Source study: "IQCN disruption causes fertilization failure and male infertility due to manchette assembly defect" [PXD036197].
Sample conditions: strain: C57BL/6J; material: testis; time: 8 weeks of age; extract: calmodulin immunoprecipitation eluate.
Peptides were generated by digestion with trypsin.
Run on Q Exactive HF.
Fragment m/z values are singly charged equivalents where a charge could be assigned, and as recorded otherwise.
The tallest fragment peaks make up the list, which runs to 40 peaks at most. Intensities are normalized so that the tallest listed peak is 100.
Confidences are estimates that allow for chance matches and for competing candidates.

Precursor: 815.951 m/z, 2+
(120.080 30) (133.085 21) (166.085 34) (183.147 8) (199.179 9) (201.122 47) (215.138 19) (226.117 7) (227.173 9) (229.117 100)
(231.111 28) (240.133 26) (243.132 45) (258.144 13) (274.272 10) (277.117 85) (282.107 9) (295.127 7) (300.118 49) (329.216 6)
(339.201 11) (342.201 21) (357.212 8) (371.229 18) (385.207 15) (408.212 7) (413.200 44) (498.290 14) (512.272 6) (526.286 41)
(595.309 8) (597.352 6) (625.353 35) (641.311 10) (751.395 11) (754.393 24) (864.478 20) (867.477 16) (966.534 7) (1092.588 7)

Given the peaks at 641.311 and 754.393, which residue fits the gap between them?
The gap equals 113.082 and corresponds to leucine or isoleucine (L/I), which has a residue mass of 113.084.

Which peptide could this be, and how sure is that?
VEIPSDLLVGSIIEF
ID confidence: 0.99

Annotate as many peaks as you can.
229.117: b2, 277.117: y2-H2O, 300.118: internal PSD, 201.122: a2, 243.132: internal EI, 413.200: internal IPSD, 526.286: b5, 625.353: internal PSDLLV, 166.085: y1, 120.080: F immonium, 240.133: internal GSI-H2O, 754.393: b7, 342.201: b3, 215.138: internal EI-CO, 371.229: internal GSII, 867.477: b8, 498.290: a5, 258.144: internal GSI, 641.311: b6, 227.173: internal LL, 199.179: internal LL-CO, 282.107: internal PSD-H2O, 357.212: internal LVGS, 295.127: y2, 408.212: y3, 1092.588: b11-H2O

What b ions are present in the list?
b2, b3, b5, b6, b7 and b8.

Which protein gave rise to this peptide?
Zona pellucida sperm-binding protein 3 receptor (Zp3r, Q60736), residues 107 to 121.

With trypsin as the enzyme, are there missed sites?
The peptide contains none.

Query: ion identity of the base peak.
That's b2 at m/z 229.117, in other words the first 2 residues (VE), charge 1+.